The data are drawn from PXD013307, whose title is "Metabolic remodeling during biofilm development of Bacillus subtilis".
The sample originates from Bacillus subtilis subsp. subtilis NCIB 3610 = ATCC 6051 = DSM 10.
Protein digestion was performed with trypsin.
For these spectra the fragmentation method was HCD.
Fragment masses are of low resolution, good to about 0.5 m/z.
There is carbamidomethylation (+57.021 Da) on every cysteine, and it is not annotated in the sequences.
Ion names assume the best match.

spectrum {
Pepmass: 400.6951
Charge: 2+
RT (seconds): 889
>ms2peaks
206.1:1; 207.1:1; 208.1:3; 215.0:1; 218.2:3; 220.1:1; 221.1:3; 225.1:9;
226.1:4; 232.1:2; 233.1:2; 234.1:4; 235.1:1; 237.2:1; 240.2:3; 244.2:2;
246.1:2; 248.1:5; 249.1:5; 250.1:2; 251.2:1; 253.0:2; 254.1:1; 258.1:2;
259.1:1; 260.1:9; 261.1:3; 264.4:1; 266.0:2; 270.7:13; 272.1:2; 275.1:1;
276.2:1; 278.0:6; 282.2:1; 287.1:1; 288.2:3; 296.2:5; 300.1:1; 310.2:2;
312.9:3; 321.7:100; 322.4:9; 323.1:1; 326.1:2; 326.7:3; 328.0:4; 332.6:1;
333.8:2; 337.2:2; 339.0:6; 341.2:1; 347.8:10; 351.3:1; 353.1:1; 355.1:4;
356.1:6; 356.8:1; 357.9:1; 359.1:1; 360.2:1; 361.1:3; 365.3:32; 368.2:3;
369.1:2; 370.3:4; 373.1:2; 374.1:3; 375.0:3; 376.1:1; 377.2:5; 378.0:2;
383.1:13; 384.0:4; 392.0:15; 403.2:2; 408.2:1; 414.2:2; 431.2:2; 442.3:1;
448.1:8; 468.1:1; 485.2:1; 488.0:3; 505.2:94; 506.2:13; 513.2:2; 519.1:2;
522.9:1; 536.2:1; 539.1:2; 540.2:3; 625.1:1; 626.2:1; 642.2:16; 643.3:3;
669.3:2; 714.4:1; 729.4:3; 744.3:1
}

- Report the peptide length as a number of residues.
  Residue count: 7.

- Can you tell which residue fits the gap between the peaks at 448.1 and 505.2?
  Spacing 57.1 -> glycine (G), residue mass 57.0.

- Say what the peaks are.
  b3-H2O (278.0) | y2 (288.2) | b3 (296.2) | y5++ (321.7) | y6++ (365.3) | y3 (448.1) | y4 (505.2) | y4 13C (506.2) | y5 (642.2) | y5 13C (643.3) | y6 (729.4)

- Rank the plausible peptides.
  ASHGCIR
Reliability: near certain

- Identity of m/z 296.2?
  For m/z 296.2, the assignment is b3: the first 3 residues (ASH), charge 1+.